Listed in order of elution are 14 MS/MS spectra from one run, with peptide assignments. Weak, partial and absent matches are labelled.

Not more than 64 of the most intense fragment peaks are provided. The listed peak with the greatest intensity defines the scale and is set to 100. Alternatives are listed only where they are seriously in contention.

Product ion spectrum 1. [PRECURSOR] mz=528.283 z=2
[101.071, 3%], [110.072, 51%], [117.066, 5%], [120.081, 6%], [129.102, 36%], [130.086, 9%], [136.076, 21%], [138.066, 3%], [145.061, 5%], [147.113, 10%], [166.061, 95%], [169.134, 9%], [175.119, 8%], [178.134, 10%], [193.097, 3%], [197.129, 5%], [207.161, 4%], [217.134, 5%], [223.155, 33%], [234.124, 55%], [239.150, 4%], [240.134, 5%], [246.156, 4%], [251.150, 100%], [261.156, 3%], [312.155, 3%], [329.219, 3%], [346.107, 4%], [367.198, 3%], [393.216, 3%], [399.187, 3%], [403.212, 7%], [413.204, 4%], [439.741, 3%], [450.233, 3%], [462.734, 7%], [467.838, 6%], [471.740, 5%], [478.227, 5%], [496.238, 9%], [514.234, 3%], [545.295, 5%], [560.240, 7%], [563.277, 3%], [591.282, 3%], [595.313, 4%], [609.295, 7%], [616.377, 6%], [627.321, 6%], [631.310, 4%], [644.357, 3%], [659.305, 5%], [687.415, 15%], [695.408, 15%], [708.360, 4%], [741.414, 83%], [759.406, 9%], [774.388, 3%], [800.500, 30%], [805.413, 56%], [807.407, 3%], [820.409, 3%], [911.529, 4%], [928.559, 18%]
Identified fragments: Imm-H (110.072) | y1-18 (129.102) | y1-17 (130.086) | y1 (147.113) | a2 (223.155) | b2 (251.150) | int(PVS[+27.9949]) (312.155) | y3-64 (329.219) | y3 (393.216) | y7^2 (403.212) | int(PVS[+27.9949]T) (413.204) | y8-64^2 (439.741) | y8-18^2 (462.734) | y8^2 (471.740) | y5-64 (545.295) | int(PVS[+27.9949]TM[+15.9949]) (560.240) | y5-18 (591.282) | y5 (609.295) | y6-64 (644.357) | int(PVS[+27.9949]TM[+15.9949]V) (659.305) | y6 (708.360) | y7-64 (741.414) | y7 (805.413)
Candidates:
1. IHPVS[+27.9949]TM[+15.9949]VK (60%)
2. IHPVST[+27.9949]M[+15.9949]VK (30%)
Measured neutral mass: 1054.551 Da

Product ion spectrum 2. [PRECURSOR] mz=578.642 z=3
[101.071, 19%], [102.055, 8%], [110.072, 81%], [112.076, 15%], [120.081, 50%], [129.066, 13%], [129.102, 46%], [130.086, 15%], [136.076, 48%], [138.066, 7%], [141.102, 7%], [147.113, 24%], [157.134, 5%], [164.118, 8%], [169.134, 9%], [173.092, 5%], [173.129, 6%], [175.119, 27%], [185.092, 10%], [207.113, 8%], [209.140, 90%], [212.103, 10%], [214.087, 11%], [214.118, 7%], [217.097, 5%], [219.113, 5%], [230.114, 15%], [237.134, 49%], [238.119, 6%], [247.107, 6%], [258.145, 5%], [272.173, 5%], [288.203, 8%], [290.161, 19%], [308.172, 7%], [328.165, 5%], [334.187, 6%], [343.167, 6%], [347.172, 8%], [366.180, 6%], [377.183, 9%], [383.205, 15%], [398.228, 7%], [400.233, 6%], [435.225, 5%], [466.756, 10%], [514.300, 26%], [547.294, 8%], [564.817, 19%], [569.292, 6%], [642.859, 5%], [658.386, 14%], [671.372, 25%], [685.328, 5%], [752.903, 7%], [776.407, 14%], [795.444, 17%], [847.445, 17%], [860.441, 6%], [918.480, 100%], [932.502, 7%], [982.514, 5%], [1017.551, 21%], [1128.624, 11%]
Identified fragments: a2 (101.071) | Imm-H (110.072) | b2 (129.066) | y1-18 (129.102) | y1-17 (130.086) | Imm-Y (136.076) | y1 (147.113) | b3-18 (212.103) | b3 (230.114) | int(PVH) (334.187) | b7-18^2 (343.167) | int(YGK[+27.9949]) (377.183) | y7^2 (398.228) | y8^2 (466.756) | y10^2 (564.817) | y11^2 (642.859) | y6 (658.386) | y12^2 (671.372) | b7-18 (685.328) | y13^2 (752.903) | y7 (795.444) | y8 (932.502) | y10 (1128.624)
Candidates:
1. GATYGK[+27.9949]PVHHGVNQLK (90%)
PTMs: formylation on K6 | Molecular formula: C77H120N24O22 | Theoretical neutral mass: 1732.9009 Da | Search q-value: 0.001 | Measured neutral mass: 1732.904 Da

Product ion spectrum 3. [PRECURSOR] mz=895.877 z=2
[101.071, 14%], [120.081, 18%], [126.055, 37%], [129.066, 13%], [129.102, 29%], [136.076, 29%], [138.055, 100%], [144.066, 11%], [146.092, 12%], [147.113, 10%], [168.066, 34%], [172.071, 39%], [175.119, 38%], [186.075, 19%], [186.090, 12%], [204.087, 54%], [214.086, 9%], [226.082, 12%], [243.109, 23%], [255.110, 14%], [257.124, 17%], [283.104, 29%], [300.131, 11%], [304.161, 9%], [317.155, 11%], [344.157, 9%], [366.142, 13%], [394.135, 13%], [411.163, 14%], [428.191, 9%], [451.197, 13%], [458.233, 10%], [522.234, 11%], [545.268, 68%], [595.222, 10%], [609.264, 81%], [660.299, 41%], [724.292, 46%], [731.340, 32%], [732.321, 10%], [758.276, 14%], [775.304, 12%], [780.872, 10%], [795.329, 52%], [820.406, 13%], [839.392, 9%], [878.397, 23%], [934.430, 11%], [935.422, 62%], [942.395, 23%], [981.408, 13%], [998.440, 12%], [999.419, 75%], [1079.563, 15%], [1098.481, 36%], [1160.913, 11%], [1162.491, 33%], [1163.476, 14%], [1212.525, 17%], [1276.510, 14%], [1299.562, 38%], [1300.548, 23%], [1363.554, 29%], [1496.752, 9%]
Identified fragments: Imm-Q (101.071) | Imm-F (120.081) | int(AG) (129.066) | Imm-Y (136.076) | b2 (172.071) | y1 (175.119) | b3-17 (226.082) | b3 (243.109) | int(AGQ) (257.124) | b4-17 (283.104) | b4 (300.131) | y2 (304.161) | int(AGQS) (344.157) | b5-17 (411.163) | b5 (428.191) | y3 (451.197) | y4-64 (458.233) | y4 (522.234) | y5-64 (545.268) | y5 (609.264) | y6-64 (660.299) | y6 (724.292) | b8-17 (775.304) | y7 (795.329) | y8-64 (878.397) | y9-64 (935.422) | y8 (942.395) | y9-18 (981.408) | y9 (999.419) | y10-64 (1098.481) | y10 (1162.491) | y11-64 (1212.525) | y12-64 (1299.562) | y12 (1363.554)
Candidates:
1. GNAGQSNYGFAN[+0.9840]SAM[+15.9949]ER (99%)
PTMs: deamidation on N12 and oxidation on M15 | Molecular formula: C72H107N23O29S | Theoretical neutral mass: 1789.7326 Da | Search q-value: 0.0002 | Measured neutral mass: 1789.739 Da

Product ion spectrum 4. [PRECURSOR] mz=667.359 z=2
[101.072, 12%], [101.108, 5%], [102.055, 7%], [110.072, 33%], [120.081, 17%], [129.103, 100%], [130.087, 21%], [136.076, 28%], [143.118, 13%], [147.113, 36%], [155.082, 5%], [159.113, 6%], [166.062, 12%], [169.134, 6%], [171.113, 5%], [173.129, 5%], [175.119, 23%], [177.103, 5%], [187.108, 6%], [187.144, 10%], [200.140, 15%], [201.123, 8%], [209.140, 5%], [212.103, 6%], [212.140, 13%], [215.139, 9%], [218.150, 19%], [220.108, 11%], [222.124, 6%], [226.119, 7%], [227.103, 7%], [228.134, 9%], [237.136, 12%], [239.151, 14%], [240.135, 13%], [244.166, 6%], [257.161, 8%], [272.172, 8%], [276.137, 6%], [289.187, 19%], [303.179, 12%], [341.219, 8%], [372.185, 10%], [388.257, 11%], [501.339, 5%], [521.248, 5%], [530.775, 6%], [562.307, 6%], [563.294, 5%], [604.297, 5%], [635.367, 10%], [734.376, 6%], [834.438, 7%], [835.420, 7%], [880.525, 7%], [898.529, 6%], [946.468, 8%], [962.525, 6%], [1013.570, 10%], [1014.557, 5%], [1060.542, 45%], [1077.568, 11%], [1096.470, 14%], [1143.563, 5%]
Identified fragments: Imm-Q (101.072) | a1 (101.108) | y1-18 (129.103) | y1-17 (130.087) | y1 (147.113) | y2-18 (200.140) | y2-17 (201.123) | y2 (218.150) | b2-18 (239.151) | b2-17 (240.135) | b2 (257.161) | y3 (289.187) | b3 (372.185) | y4 (388.257) | y5 (501.339) | y11-17^2 (530.775) | precursor-64^2 (635.367) | b9 (946.468) | y11-64 (1013.570) | y11-17 (1060.542) | y11 (1077.568)
Candidates:
1. KQN[+0.9840]GM[+15.9949]GLSIVAAK (98%)
PTMs: deamidation on N3 and oxidation on M5 | Molecular formula: C56H100N16O19S | Theoretical neutral mass: 1332.7071 Da | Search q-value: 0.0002 | Measured neutral mass: 1332.703 Da

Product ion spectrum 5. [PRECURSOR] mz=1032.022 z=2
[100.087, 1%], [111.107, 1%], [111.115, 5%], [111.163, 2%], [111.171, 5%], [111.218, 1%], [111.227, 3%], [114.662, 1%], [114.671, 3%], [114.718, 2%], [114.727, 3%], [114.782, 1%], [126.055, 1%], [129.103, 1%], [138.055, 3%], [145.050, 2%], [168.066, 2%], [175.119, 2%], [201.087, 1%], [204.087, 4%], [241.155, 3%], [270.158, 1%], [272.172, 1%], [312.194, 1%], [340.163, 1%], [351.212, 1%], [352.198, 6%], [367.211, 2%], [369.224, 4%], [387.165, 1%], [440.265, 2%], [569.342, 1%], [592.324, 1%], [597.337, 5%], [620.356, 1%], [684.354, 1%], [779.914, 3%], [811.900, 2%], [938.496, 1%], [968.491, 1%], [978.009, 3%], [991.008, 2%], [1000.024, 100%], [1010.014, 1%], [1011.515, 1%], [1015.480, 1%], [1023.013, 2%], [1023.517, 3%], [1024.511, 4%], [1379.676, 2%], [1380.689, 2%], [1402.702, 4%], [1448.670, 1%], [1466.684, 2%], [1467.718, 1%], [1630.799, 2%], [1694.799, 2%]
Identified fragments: y1 (175.119) | b2 (241.155) | y2 (272.172) | b3 (312.194) | y3-18 (351.212) | y3-17 (352.198) | y3 (369.224) | y4 (440.265) | a5 (569.342) | b5 (597.337) | y6-64 (620.356) | y6 (684.354) | y16-64^2 (779.914) | y16^2 (811.900) | precursor-64^2 (1000.024) | precursor-18^2 (1023.013) | precursor-17^2 (1023.517) | b14 (1379.676) | b14 iso1 (1380.689) | y15-64 (1402.702) | y15-18 (1448.670) | y15 (1466.684) | b17 (1694.799)
Candidates:
1. [+27.9949]-IVAERPGTNSTGPAPM[+15.9949]APPR (35%)
Measured neutral mass: 2062.029 Da

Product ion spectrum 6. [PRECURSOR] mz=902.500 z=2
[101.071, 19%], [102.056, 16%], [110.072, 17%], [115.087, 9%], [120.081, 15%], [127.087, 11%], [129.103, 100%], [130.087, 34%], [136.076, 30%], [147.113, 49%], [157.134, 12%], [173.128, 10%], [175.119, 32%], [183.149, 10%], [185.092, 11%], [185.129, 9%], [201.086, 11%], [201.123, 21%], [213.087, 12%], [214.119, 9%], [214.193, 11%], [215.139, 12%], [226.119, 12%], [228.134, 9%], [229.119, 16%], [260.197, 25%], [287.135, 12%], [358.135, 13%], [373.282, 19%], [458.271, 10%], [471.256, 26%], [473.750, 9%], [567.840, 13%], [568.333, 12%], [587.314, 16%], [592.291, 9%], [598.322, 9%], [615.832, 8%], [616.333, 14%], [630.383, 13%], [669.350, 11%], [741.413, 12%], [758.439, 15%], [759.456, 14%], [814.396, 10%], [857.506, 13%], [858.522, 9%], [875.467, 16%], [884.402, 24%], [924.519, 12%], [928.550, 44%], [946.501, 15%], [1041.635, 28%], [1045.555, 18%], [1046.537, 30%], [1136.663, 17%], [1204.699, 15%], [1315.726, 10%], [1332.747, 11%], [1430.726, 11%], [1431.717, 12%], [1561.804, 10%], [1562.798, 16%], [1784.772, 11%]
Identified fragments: Imm-Q (101.071) | Imm-E (102.056) | y1-18 (129.103) | y1-17 (130.087) | Imm-Y (136.076) | y1 (147.113) | int(IA-28) (157.134) | int(IA) (185.129) | int(AE) (201.086) | a2 (214.193) | int(IN) (228.134) | y2 (260.197) | int(NDQ) (358.135) | y3 (373.282) | b4 (471.256) | b8^2 (473.750) | b10^2 (587.314) | b11^2 (615.832) | b11^2 iso1 (616.333) | y6 (630.383) | y7-17 (741.413) | y7 (758.439) | y8 (857.506) | b7 (875.467) | y9 (928.550) | b8 (946.501) | y10 (1041.635) | b9 (1045.555) | y11 (1204.699) | y12-17 (1315.726) | y12 (1332.747) | b13 (1430.726) | y14 (1561.804) | y14 iso1 (1562.798)
Candidates:
1. KINDQYIAVQGAELIK picked at isotope +1 (90%)
PTMs: none | Molecular formula: C81H135N21O25 | Theoretical neutral mass: 1801.9938 Da | Measured neutral mass: 1802.985 Da (M+1 peak)

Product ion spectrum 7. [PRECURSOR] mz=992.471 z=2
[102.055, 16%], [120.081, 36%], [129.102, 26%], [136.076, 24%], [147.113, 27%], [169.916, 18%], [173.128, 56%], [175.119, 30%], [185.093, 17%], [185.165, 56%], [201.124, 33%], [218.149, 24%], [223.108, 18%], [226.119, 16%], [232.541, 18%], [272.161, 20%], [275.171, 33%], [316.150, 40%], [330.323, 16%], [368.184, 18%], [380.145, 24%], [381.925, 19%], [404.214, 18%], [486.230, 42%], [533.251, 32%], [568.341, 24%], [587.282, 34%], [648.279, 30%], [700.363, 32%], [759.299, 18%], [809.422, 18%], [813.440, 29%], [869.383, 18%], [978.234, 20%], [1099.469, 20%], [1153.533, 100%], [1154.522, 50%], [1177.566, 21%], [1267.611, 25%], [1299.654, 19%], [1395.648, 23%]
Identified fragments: Imm-F (120.081) | y1-18 (129.102) | Imm-Y (136.076) | y1 (147.113) | a2 (173.128) | b2 (201.124) | y2-18 (226.119) | int(LTG) (272.161) | b3 (316.150) | y5 (486.230) | y6 (587.282) | y7 (700.363) | y8 (813.440)
Candidates:
1. TVDFTQDSNYLLTGGQD[-18.0106]K (40%)
Measured neutral mass: 1982.927 Da

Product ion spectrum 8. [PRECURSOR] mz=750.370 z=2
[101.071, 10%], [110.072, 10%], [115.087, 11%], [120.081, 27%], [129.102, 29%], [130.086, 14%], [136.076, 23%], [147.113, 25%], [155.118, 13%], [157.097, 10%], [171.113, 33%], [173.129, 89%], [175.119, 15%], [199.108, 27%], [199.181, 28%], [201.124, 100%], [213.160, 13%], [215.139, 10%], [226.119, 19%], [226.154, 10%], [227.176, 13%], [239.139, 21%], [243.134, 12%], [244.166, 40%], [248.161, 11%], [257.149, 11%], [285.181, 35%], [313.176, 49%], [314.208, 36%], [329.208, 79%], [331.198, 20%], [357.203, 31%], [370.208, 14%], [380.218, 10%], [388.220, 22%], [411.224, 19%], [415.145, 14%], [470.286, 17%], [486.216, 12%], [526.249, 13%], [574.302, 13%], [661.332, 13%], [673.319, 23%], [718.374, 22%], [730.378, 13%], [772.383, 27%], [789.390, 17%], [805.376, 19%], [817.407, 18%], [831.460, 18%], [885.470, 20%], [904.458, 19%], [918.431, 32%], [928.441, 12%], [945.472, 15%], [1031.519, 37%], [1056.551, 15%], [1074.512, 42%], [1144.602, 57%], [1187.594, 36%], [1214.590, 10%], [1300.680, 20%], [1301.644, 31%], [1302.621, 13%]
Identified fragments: Imm-F (120.081) | y1-18 (129.102) | y1-17 (130.086) | Imm-Y (136.076) | y1 (147.113) | a2 (171.113) | b2 (199.108) | y2 (248.161) | y3 (411.224) | y4 (526.249) | y5 (673.319) | y6 (772.383) | y7 (885.470) | y10 (1214.590) | y11 (1301.644)
Candidates:
1. TPSS[+27.9949]DVLVFDYTK (80%)
Measured neutral mass: 1498.725 Da

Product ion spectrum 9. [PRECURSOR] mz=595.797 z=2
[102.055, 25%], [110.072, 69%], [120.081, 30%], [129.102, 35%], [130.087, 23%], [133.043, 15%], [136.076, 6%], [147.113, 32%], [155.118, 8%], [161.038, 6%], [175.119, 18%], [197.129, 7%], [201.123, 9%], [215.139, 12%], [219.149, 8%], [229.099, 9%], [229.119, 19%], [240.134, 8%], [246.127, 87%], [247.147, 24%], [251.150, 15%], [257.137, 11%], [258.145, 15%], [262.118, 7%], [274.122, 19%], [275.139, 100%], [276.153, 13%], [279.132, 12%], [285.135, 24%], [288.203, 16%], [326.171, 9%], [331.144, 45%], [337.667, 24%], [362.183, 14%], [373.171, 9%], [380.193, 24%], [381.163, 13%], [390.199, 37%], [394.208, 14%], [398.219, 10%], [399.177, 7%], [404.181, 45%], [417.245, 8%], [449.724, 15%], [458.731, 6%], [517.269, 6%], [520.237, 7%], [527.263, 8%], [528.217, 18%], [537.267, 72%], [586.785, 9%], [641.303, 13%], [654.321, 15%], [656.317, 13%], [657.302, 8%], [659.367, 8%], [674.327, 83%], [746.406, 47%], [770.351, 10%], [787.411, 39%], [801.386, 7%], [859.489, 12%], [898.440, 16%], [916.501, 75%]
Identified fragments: Imm-E (102.055) | Imm-H (110.072) | Imm-F (120.081) | y1-18 (129.102) | y1-17 (130.087) | y1 (147.113) | int(VE-28) (201.123) | int(VE) (229.119) | a2 (247.147) | int(IH) (251.150) | y2-18 (258.145) | int(FN) (262.118) | b2 (275.139) | y2 (276.153) | int(HF) (285.135) | y5^2 (337.667) | int(EIH-18) (362.183) | y3-17 (373.171) | int(EIH) (380.193) | y3 (390.199) | y6^2 (394.208) | int(IHF) (398.219) | int(HFN) (399.177) | b3 (404.181) | y7-18^2 (449.724) | y7^2 (458.731) | b4 (517.269) | y4-17 (520.237) | int(EIHF) (527.263) | int(HFNE) (528.217) | y4 (537.267) | precursor-18^2 (586.785) | b5 (654.321) | y5-18 (656.317) | y5-17 (657.302) | y5 (674.327) | y6 (787.411) | y7-18 (898.440)
Candidates:
1. [+27.9949]-FVEIHFNEK (90%)
PTMs: formylation on the N-terminus | Molecular formula: C56H79N13O16 | Theoretical neutral mass: 1189.5768 Da | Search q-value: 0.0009 | Measured neutral mass: 1189.579 Da

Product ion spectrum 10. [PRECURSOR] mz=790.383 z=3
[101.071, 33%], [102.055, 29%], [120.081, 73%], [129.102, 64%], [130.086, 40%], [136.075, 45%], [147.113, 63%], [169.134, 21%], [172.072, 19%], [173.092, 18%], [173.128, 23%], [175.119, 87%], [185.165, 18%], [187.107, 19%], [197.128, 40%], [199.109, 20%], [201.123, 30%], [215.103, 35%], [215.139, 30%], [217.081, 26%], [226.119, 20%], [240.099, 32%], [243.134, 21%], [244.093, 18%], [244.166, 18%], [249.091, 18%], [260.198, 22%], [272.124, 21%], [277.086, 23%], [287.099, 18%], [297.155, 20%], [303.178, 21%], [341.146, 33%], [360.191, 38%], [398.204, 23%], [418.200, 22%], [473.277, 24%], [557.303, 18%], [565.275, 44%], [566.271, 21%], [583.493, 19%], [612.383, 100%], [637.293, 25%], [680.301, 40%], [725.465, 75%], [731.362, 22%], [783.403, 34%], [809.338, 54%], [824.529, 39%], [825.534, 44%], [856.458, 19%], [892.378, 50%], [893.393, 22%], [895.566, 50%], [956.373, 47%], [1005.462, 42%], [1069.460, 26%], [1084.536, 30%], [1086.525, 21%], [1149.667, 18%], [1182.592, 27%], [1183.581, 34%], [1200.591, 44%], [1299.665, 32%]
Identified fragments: a1 (102.055) | Imm-F (120.081) | y1 (175.119) | b2 (217.081) | int(GDV) (272.124) | int(NGD) (287.099) | y3 (418.200) | b5 (557.303) | y4 (565.275) | y5 (680.301) | b7-18 (783.403) | y6 (809.338) | y7-64 (892.378) | y7 (956.373) | y8-64 (1005.462) | y8 (1069.460) | b11-18 (1182.592) | b11-17 (1183.581) | b11 (1200.591) | b12 (1299.665)
Candidates:
1. ESAIRPFINGDVIM[+15.9949]EDFNER picked at isotope +1 (99%)
PTMs: oxidation on M14 | Molecular formula: C102H158N28O35S | Theoretical neutral mass: 2367.1165 Da | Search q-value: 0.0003 | Measured neutral mass: 2368.127 Da (M+1 peak)

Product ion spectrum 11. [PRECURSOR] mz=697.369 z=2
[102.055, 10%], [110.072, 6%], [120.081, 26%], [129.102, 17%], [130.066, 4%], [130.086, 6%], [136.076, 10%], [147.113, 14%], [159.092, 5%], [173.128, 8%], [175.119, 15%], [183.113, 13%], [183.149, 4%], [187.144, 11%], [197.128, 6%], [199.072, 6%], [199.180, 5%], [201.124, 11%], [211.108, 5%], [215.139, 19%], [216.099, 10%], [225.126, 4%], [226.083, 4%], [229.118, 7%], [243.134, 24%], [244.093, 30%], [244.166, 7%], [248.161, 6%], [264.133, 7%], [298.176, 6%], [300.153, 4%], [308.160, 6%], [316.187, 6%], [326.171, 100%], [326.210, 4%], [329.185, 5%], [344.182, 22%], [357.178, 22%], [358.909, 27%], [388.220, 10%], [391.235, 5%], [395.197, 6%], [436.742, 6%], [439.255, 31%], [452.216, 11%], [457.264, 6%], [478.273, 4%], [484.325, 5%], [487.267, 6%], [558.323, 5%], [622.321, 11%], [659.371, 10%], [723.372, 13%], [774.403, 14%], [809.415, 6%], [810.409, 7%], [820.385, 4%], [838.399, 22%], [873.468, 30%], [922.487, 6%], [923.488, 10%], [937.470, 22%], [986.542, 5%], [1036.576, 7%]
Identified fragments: a1 (102.055) | y1-18 (129.102) | y1-17 (130.086) | y1 (147.113) | a2 (215.139) | b2-18 (225.126) | b2 (243.134) | y2 (248.161) | a3 (316.187) | b3-18 (326.171) | int(TGIG) (329.185) | b3 (344.182) | y4-64 (388.220) | y3 (395.197) | b4-18 (439.255) | y4 (452.216) | b4 (457.264) | y6-64 (558.323) | y6 (622.321) | y7-64 (659.371) | y7 (723.372) | y8-64 (774.403) | y8-18 (820.385) | y8 (838.399) | y9-64 (873.468) | y9 (937.470)
Candidates:
1. [+27.9949]-TLTIVDTGIGM[+15.9949]TK (45%)
2. [+27.9949]-TLTLVDTGIGM[+15.9949]TK (45%)
Measured neutral mass: 1392.723 Da

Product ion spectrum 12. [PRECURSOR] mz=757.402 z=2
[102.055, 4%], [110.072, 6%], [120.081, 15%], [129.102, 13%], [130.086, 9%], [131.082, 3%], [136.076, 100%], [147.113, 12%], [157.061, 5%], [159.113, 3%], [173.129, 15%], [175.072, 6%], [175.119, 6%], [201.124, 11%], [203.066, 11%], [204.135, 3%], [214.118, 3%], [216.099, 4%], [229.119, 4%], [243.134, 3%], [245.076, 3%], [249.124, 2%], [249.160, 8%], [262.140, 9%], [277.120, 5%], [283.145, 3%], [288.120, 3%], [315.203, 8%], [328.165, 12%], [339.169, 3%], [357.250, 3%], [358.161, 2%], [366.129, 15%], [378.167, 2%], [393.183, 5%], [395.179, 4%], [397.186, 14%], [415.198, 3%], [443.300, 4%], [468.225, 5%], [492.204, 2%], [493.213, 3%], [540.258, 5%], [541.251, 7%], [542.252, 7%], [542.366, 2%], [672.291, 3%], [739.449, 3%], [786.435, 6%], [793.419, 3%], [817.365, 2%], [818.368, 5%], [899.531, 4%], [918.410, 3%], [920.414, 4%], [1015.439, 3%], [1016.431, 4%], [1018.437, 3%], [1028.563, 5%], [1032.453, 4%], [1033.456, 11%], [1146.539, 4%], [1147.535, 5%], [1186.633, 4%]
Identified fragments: Imm-E (102.055) | y1-18 (129.102) | y1-17 (130.086) | y1 (147.113) | y2-17 (201.124) | int(SAE) (288.120) | y3 (315.203) | b2 (328.165) | int(IED) (358.161) | b3-18 (397.186) | b3 (415.198) | y4 (443.300) | b4-18 (468.225) | y5 (542.366) | y7 (786.435) | y9 (1028.563) | y11 (1186.633)
Candidates:
1. [+27.9949]-WLSAEIEDVKPAK (90%)
PTMs: formylation on the N-terminus | Molecular formula: C69H108N16O22 | Theoretical neutral mass: 1512.7824 Da | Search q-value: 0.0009 | Measured neutral mass: 1512.789 Da

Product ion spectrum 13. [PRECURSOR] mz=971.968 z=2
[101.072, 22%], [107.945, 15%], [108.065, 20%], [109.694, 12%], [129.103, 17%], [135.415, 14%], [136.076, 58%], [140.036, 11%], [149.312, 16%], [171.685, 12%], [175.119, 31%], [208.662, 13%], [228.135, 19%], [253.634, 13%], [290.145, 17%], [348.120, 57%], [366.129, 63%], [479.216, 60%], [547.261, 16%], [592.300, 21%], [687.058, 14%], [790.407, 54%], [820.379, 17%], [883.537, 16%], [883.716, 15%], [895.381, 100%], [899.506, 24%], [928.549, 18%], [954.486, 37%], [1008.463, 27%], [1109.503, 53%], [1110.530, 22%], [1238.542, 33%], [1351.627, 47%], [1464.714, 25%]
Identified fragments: Imm-Y (136.076) | y1 (175.119) | y2 (290.145) | b3-18 (348.120) | b3 (366.129) | b4 (479.216) | b5 (592.300) | y7 (895.381) | y8 (1008.463) | y9 (1109.503) | y10 (1238.542) | y11 (1351.627) | y12 (1464.714)
Candidates:
1. DSYLILETLPTEYDS[+27.9949]R (90%)
PTMs: formylation on S15 | Molecular formula: C86H131N19O32 | Theoretical neutral mass: 1941.9208 Da | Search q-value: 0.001 | Measured neutral mass: 1941.921 Da

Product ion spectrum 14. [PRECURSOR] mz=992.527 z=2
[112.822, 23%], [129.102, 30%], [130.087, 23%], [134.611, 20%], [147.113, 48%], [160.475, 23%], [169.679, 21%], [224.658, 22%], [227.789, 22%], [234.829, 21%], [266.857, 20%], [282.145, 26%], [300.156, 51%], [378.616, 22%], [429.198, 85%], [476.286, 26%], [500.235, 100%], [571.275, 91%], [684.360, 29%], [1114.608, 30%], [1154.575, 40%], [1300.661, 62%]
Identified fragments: y1-18 (129.102) | y1-17 (130.087) | y1 (147.113) | b3-18 (282.145) | b3 (300.156) | b4 (429.198) | b5 (500.235) | b6 (571.275) | b7 (684.360) | y10 (1114.608) | y12 (1300.661)
Candidates:
1. [+27.9949]-ASLEAAIADAEQRGELAIK (40%)
Measured neutral mass: 1983.039 Da

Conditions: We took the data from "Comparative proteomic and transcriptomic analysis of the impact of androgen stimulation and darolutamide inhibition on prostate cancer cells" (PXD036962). Species sampled: Homo sapiens. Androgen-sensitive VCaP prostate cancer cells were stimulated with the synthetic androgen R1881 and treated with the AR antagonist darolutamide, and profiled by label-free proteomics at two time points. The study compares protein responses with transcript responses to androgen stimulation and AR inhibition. Peptides were produced with trypsin as the protease. MS instrument: Q Exactive Plus | fragmentation: HCD.